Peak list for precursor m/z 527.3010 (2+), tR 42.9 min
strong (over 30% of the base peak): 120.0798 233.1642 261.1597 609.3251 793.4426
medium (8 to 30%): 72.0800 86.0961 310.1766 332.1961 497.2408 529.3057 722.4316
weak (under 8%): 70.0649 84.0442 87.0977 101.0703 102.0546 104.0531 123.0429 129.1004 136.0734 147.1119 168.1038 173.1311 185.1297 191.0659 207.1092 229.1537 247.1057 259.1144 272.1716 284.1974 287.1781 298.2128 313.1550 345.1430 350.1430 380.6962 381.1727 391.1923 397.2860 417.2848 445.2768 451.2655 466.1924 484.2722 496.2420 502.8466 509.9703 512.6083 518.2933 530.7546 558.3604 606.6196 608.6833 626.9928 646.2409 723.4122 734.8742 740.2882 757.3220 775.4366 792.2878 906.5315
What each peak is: y(1) +K = 147.1119, y(2) +Y = 310.1766, y(4) +GE = 496.2420, y(5) +L = 609.3251, y(7) +AL = 793.4426, y(8) +L = 906.5315, b(2) +FL = 261.1597, b(3) +A = 332.1961, b(4) +L = 445.2768, b(5) +L = 558.3604, y(1)-H2O = 129.1004, y(7)-H2O = 775.4366, a(2) = 233.1642, a(4) = 417.2848, parent-H2O++ = 518.2933, LA internal = 185.1297, LLG internal = 284.1974, LAL internal = 298.2128, immonium E-H2O = 84.0442, immonium L/I = 86.0961, immonium E = 102.0546, immonium F = 120.0798, immonium Y = 136.0734
Sequences that fit:
1. FLALLGEYK 0.99
Mods: none; Formula: C52H80N10O13; Mass error: -3.0 ppm; Intensity explained: 72%; Bond coverage: 7 of 8; Source protein: Protein HflK (hflK, G4T2J8); Position in protein: 303-311

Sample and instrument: The specimen is from Methylotuvimicrobium alcaliphilum 20Z. Sample details: material: cells; medium: Pi medium with methane. The digestion used trypsin. MS/MS acquired on 6550 iFunnel Q-TOF LC/MS.